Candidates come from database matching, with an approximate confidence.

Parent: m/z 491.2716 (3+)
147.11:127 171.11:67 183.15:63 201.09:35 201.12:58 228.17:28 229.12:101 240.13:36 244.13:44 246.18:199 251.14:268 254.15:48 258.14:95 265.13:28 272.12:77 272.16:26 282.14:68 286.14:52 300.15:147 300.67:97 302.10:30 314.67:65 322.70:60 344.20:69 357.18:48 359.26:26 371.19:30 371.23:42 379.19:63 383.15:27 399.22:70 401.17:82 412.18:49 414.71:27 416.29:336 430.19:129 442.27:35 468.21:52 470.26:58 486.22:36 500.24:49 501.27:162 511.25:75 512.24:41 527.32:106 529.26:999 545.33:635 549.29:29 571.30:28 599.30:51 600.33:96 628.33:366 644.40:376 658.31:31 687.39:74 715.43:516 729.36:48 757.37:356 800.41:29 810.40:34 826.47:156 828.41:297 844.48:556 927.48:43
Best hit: KED[+57.0215]VVEAVEGIVK
Confidence: possible, 60%
Alternative assignments: [+57.0215]-KEDVVEAVEGIVK (unlikely, 25%)
Same sequence; the site is what is uncertain.
Precursor neutral mass: 1470.793 Da
Fragment annotation under the best match:
  147.11 y1
  171.11 internal-AV
  201.09 internal-EA
  201.12 internal-VE-CO
  228.17 y2-H2O
  229.12 internal-VE
  240.13 b2-H2O
  244.13 internal-D[+57.0215]V-CO
  246.18 y2
  258.14 b2
  265.13 b4++
  272.12 internal-D[+57.0215]V
  282.14 internal-VEA-H2O
  286.14 internal-VEG
  300.15 internal-VEA
  302.10 internal-ED[+57.0215]
  314.67 b5++
  322.70 y6++
  357.18 internal-AVEG
  359.26 y3
  371.19 internal-D[+57.0215]VV
  379.19 b6++
  383.15 internal-ED[+57.0215]V-H2O
  399.22 internal-VVEA
  401.17 internal-ED[+57.0215]V
  412.18 b3-H2O
  414.71 b7++
  416.29 y4
  430.19 b3
  500.24 internal-ED[+57.0215]VV
  501.27 a4
  511.25 b4-H2O
  527.32 y5-H2O
  529.26 b4
  545.33 y5
  600.33 a5
  628.33 b5
  644.40 y6
  715.43 y7
  757.37 b6
  800.41 a7
  810.40 b7-H2O
  826.47 y8-H2O
  828.41 b7
  844.48 y8
  927.48 b8

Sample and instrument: The sample comes from Arabidopsis thaliana. Cleaved with trypsin.